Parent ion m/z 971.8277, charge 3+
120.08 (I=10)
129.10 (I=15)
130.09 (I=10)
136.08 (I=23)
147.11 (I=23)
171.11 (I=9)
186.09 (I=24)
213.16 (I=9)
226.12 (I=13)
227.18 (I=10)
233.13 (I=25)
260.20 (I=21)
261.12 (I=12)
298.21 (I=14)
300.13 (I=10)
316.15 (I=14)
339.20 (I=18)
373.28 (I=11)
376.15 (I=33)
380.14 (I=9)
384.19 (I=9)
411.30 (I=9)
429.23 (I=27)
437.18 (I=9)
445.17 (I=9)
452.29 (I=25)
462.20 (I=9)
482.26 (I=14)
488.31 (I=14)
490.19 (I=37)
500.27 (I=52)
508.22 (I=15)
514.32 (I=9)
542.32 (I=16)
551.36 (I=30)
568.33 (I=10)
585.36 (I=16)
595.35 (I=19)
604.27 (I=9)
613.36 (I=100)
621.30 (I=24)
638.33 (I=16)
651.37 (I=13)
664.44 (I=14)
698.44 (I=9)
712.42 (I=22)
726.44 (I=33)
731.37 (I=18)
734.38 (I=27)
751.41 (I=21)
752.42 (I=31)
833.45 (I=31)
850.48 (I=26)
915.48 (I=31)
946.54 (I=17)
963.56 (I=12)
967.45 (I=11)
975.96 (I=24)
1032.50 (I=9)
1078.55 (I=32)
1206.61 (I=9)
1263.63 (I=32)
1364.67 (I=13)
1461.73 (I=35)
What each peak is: {"y1-H2O": 129.10, "y1-NH3": 130.09, "Imm-Y": 136.08, "y1": 147.11, "b2": 186.09, "int. LV": 213.16, "int. PGA": 226.12, "int. LL": 227.18, "int. PY-CO": 233.13, "y2": 260.20, "int. PY": 261.12, "int. ALL": 298.21, "b3": 300.13, "int. PGAL": 339.20, "y3": 373.28, "int. PYD": 376.15, "int. TYD": 380.14, "int. PTGQ": 384.19, "b5-NH3": 437.18, "int. PGALL": 452.29, "y4": 488.31, "int. PYDN": 490.19, "b6-NH3": 508.22, "int. PGALLV": 551.36, "b7-NH3": 621.30, "b7": 638.33, "y5": 651.37, "y12^2": 731.37, "b8-NH3": 734.38, "b8": 751.41, "y6": 752.42, "b9-NH3": 833.45, "b9": 850.48, "y7": 915.48, "b10-NH3": 946.54, "b10": 963.56, "y16-NH3^2": 967.45, "y16^2": 975.96, "y17^2": 1032.50, "y8": 1078.55, "y9": 1206.61, "y10": 1263.63, "y11": 1364.67, "y12": 1461.73}
Suggested sequence: ANNPGALLVIPYDNPTGQYYTYDILK
Confidence: 0.98
Modifications: none
Calculated monoisotopic mass: 2912.4596 Da
Precursor mass error: +0.6 ppm
Backbone bonds with an ion: 18 of 25
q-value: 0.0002

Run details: Enzyme: trypsin. MS2 spectra: HCD, acquired on Orbitrap Exploris 480.